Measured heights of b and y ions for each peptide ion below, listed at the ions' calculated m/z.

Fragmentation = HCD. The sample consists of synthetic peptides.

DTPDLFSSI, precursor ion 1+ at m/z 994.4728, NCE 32
542.246 | 9999 "b5"; 429.162 | 7900 "b4"; 217.082 | 4399 "b2"; 219.134 | 3100 "y2"; 778.398 | 3000 "y7"; 689.314 | 1800 "b6"
314.135 | 1600 "b3"; 453.234 | 1200 "y4"; 306.166 | 1100 "y3"; 132.102 | 600 "y1"

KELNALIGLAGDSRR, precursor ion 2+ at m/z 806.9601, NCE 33
175.119 | 9999 "y1"; 678.391 | 8398 "y13(2+)"; 418.252 | 6801 "y3"; 669.393 | 3000 "b6"; 782.477 | 2400 "b7"; 831.443 | 2400 "y8"
371.229 | 2099 "b3"; 742.913 | 2099 "y14(2+)"; 556.309 | 1899 "b5"; 1195.668 | 1700 "b12"; 944.527 | 1200 "y9"; 621.849 | 1100 "y12(2+)"
661.338 | 900 "y6"; 258.145 | 800 "b2"; 1057.611 | 800 "y10"; 1438.801 | 700 "b14"; 529.309 | 600 "y10(2+)"

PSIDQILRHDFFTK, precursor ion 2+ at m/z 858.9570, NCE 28
542.297 | 9999 "y4"; 735.380 | 9301 "b12(2+)"; 1175.617 | 9066 "b10"; 785.904 | 8603 "b13(2+)"; 661.846 | 6279 "b11(2+)"; 248.160 | 5346 "y2"
652.859 | 4650 "y10(2+)"; 395.229 | 3952 "y3"; 413.203 | 3952 "b4"; 588.312 | 3952 "b10(2+)"; 923.531 | 3022 "b8"; 767.430 | 2790 "b7"
794.383 | 2790 "y6"; 950.484 | 2790 "y7"; 1322.685 | 2790 "b11"; 810.431 | 2325 "y13(2+)"; 1063.568 | 2325 "y8"; 1469.754 | 2093 "b12"
1304.711 | 1860 "y10"; 147.113 | 1628 "y1"; 710.373 | 1628 "y11(2+)"; 185.092 | 1395 "b2"; 541.262 | 1395 "b5"; 654.346 | 1395 "b6"
766.915 | 1395 "y12(2+)"; 1060.590 | 1395 "b9"; 657.324 | 1163 "y5"; 1419.738 | 1163 "y11"; 298.176 | 465 "b3"